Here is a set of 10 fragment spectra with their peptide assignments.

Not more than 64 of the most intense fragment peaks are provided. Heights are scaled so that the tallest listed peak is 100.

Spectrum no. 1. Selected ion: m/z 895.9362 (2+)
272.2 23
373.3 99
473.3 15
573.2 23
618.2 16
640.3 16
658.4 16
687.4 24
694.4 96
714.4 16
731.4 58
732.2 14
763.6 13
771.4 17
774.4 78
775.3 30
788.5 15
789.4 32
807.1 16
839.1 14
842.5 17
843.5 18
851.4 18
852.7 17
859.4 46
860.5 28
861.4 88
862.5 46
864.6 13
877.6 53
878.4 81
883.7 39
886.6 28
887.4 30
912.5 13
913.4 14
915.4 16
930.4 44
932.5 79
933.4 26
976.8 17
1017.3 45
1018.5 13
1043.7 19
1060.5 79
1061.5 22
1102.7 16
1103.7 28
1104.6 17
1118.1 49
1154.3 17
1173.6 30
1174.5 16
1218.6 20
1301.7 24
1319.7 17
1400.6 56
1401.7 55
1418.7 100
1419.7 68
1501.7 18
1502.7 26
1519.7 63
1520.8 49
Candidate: SC(cam)LEQLQASSNTVTPR
How sure: 99%
Competing matches: n/a
Modifications: carbamidomethylation on C2
Bond coverage: 11 of 15
Peak annotations: y2 272.2, y3 373.3, y5 573.2, b5 618.2, y6 687.4, b6-NH3 714.4, b6 731.4, b6+i 732.2, y7 774.4, y7+i 775.3, y15-H2O²⁺ or y8-H2O 843.5, b7 859.4, b7+i 860.5, y8 861.4, y8+i 862.5, b8-NH3 913.4, b8 930.4, y9 932.5, y9+i 933.4, y10 1060.5, y10+i 1061.5, y11 1173.6, y11+i 1174.5, b11 1218.6, y12 1301.7, b12 1319.7, b13 1418.7, b13+i 1419.7, b14-H2O 1501.7, b14-NH3 1502.7, b14 1519.7, b14+i 1520.8

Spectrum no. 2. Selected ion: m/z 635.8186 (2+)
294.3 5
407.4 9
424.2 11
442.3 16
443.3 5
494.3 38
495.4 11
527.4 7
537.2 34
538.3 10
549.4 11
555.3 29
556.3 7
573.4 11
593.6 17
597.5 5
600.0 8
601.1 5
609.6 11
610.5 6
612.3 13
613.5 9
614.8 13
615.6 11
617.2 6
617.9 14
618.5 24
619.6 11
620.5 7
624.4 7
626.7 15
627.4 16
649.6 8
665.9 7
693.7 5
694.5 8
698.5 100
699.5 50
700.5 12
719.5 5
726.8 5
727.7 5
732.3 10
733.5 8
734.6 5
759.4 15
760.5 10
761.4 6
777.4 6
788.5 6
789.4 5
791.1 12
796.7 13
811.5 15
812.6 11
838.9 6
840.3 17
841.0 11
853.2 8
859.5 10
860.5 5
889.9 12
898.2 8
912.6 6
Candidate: ENDTIGFSIFK
How sure: 99%
Competing matches: n/a
Modifications: none
Bond coverage: 6 of 10
Peak annotations: y2 294.3, y3 407.4, b4-H2O 442.3, y4 494.3, y4+i 495.4, b5-H2O 555.3, b5 573.4, b6-H2O 612.3, y5-NH3 624.4, y6 698.5, y6+i 699.5, b7-H2O 759.4, b7 777.4, y7 811.5, y8 912.6

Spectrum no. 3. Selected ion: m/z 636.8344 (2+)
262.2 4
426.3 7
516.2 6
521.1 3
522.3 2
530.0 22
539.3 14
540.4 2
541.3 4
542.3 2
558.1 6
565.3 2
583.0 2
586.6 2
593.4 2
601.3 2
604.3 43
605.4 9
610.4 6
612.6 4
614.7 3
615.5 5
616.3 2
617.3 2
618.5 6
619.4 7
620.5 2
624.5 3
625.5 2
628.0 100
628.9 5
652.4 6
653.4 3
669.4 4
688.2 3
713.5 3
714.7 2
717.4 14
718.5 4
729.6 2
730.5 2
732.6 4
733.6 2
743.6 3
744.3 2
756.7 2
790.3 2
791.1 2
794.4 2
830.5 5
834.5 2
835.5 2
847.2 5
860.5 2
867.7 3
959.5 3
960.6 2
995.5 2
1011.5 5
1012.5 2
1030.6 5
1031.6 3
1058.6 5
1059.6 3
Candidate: QNAELLPSLC(cam)K
How sure: 99%
Competing matches: n/a
Modifications: carbamidomethylation on C10
Bond coverage: 5 of 10
Peak annotations: b4-NH3 426.3, b5-NH3 539.3, b5-NH3+i 540.4, y5 604.3, y5+i 605.4, prec-H2O²⁺ 628.0, b6-NH3 652.4, b6-NH3+i 653.4, b6 669.4, y6 717.4, y6+i 718.5, y7 830.5, y8 959.5, y8+i 960.6, y9 1030.6, y9+i 1031.6

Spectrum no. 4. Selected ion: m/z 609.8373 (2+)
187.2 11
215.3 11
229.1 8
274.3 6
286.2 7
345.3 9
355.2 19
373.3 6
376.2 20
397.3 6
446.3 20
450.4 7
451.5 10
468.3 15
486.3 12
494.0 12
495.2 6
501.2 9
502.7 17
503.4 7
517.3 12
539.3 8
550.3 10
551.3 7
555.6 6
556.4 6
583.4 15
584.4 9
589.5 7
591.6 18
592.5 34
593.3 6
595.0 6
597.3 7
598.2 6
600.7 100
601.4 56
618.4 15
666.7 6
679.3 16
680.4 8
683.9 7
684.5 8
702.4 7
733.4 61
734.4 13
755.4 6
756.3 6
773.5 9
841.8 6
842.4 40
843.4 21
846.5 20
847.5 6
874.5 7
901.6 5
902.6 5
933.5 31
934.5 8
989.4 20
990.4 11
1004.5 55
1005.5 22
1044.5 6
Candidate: TLASLDTATAVR
How sure: 99%
Competing matches: n/a
Modifications: none
Bond coverage: 10 of 11
Peak annotations: a2 187.2, b2 215.3, y2 274.3, b3 286.2, y3 345.3, b4-H2O 355.2, b4 373.3, y4 446.3, b5-H2O 468.3, b5 486.3, y10²⁺ 502.7, y5 517.3, y11-H2O²⁺ 550.3, b6-H2O 583.4, prec-H2O²⁺ 600.7, y6 618.4, b7 702.4, y7 733.4, y7+i 734.4, b8-H2O 755.4, b8 773.5, y8 846.5, y8+i 847.5, b9 874.5, y9 933.5, y9+i 934.5, y10 1004.5, y10+i 1005.5, b11 1044.5

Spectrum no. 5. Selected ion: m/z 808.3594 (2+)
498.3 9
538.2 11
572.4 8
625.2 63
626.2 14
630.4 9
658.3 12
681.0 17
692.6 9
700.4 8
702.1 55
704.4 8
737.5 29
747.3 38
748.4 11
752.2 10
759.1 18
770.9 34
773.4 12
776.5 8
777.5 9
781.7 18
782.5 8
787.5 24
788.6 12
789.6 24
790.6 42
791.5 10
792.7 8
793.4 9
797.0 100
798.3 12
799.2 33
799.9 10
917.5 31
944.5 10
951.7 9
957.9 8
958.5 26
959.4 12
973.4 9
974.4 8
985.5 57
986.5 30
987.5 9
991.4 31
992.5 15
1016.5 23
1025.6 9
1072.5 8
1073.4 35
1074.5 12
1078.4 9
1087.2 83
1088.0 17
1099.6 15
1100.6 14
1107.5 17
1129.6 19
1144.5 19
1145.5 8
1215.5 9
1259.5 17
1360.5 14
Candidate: AAITDADFWSEM(ox)SR
How sure: 99%
Competing matches: n/a
Modifications: oxidation on M12
Bond coverage: 8 of 13
Peak annotations: y4 538.2, y5 625.2, y5+i 626.2, y10²⁺ 630.4, b7 658.3, y11²⁺ 681.0, y12²⁺ 737.5, prec-H2O²⁺ 799.2, y7 958.5, y7+i 959.4, b9-H2O 973.4, b9 991.4, b9+i 992.5, y8 1073.4, y8+i 1074.5, b10 1078.4, y9 1144.5, y9+i 1145.5, y10 1259.5, y11 1360.5

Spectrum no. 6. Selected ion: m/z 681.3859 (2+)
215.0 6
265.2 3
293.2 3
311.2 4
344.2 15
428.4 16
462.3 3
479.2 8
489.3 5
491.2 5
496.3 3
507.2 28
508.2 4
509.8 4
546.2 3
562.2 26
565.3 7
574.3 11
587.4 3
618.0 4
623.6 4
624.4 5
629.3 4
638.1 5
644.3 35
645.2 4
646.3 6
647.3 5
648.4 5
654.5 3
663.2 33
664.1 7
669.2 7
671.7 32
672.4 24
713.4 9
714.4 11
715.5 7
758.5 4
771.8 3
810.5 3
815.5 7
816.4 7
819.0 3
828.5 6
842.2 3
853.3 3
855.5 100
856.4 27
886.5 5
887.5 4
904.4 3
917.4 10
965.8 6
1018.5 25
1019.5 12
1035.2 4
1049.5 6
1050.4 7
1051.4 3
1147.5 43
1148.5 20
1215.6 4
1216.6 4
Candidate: TIEYPGNTLLIK
How sure: 99%
Competing matches: n/a
Modifications: none
Bond coverage: 6 of 11
Peak annotations: b2 215.0, b3 344.2, y8²⁺ 428.4, a4 479.2, b4-H2O 489.3, b4 507.2, b4+i 508.2, y9²⁺ 509.8, y10²⁺ 574.3, y5 587.4, y7 758.5, y8 855.5, y8+i 856.4, y9 1018.5, y9+i 1019.5, y10 1147.5, y10+i 1148.5, b11 1215.6, b11+i 1216.6

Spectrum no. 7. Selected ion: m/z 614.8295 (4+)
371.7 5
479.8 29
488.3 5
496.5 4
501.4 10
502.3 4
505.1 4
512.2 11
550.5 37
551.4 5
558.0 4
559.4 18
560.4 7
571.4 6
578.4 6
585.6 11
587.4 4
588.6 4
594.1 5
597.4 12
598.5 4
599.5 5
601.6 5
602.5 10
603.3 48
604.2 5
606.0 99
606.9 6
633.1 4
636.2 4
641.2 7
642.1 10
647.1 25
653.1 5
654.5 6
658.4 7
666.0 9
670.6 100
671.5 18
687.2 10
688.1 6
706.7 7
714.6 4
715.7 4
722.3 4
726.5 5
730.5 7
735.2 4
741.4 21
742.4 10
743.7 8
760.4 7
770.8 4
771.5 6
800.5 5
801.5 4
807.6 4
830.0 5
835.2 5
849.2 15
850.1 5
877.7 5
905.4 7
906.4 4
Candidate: HLAPYLPTHPVIPPYGTTGPEAK
How sure: 90%
Competing matches: n/a
Modifications: none
Bond coverage: 7 of 22
Peak annotations: b13³⁺ 479.8, y5 501.4, y5+i 502.3, b14³⁺ 512.2, y11-H2O²⁺ 550.5, y11²⁺ 559.4, b16³⁺ 585.6, y6 602.5, b12²⁺ 670.6, y8 760.4, b15²⁺ 849.2

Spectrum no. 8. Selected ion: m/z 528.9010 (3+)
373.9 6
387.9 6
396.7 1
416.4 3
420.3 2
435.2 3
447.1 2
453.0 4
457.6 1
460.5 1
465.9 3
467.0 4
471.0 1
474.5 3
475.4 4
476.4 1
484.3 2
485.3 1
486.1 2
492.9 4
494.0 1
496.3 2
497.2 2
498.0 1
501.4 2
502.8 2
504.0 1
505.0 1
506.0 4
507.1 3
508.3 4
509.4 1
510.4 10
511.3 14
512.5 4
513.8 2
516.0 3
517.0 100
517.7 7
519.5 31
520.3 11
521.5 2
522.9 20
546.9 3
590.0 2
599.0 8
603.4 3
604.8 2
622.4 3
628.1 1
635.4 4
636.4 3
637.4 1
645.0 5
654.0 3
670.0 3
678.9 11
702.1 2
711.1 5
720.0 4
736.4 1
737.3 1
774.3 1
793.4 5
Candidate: EVC(cam)HEHGTC(cam)LTNK
How sure: 99%
Competing matches: n/a
Modifications: carbamidomethylation on C3 and carbamidomethylation on C9
Bond coverage: 4 of 12
Peak annotations: y4 475.4, y4+i 476.4, prec-H2O³⁺ 522.9, y5 635.4, y11²⁺ 678.9, y7 793.4

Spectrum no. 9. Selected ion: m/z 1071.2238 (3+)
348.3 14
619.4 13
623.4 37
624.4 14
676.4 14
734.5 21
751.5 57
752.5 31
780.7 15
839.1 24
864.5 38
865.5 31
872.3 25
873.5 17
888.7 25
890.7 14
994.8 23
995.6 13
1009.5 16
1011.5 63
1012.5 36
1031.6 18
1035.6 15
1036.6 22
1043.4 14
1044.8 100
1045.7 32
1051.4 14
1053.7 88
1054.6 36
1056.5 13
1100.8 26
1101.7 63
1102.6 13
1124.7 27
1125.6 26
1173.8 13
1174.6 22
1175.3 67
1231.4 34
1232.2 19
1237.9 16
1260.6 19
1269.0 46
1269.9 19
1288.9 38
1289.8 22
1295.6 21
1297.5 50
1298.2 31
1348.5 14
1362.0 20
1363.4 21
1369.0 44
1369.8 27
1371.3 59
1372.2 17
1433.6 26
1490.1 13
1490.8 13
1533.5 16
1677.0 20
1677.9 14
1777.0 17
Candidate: IVC(cam)VFGPVTEDMASAVVAQLLFLQFQNSK
How sure: 90%
Competing matches: n/a
Modifications: carbamidomethylation on C3
Bond coverage: 13 of 28
Peak annotations: y3 348.3, b5 or y10²⁺ 619.4, y5 623.4, y5+i 624.4, b6 676.4, y6 751.5, y6+i 752.5, b16²⁺ 839.1, y7 864.5, b17²⁺ or y16-NH3²⁺ 888.7, y8 1011.5, y8+i 1012.5, b20-H2O²⁺ 1035.6, b20²⁺ 1044.8, y9 1124.7, b22²⁺ 1174.6, b23²⁺ 1231.4, y23²⁺ 1269.0, b24²⁺ 1295.6, y24²⁺ 1297.5, b12 1348.5, b25²⁺ 1369.0, b27²⁺ 1490.1, b28²⁺ 1533.5, b16 1677.0, b16+i 1677.9

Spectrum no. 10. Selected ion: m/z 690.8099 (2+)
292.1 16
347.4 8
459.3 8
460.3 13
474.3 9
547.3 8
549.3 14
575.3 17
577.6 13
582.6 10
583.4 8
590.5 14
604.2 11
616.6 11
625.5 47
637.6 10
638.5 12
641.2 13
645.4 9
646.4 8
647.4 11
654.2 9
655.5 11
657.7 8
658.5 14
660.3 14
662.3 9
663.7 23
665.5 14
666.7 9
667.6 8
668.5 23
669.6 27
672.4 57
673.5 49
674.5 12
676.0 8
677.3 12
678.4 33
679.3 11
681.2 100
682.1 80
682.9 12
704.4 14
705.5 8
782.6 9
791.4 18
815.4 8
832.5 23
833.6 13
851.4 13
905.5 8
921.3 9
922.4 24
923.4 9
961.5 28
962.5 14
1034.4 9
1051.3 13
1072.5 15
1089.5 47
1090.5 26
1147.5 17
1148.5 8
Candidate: MC(cam)QEQEDLLSK
How sure: 99%
Competing matches: n/a
Modifications: carbamidomethylation on C2
Bond coverage: 9 of 10
Peak annotations: b2 292.1, y3 347.4, y4 460.3, b4 549.3, y5 575.3, y10²⁺ 625.5, b5-NH3 660.3, b5 677.3, y6 704.4, y6+i 705.5, y7-NH3 815.4, y7 832.5, y7+i 833.6, b7 921.3, y8 961.5, y8+i 962.5, b8 1034.4, y9-NH3 1072.5, y9 1089.5, y9+i 1090.5, b9 1147.5, b9+i 1148.5

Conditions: The sample analysed here came from Magallana gigas. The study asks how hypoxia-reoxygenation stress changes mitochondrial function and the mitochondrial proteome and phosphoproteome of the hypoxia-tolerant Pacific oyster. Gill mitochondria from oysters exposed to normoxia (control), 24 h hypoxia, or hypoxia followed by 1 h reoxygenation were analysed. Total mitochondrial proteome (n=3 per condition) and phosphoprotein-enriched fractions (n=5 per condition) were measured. Protein digestion was performed with trypsin. MS2 resolution: low (0.5 m/z tolerance).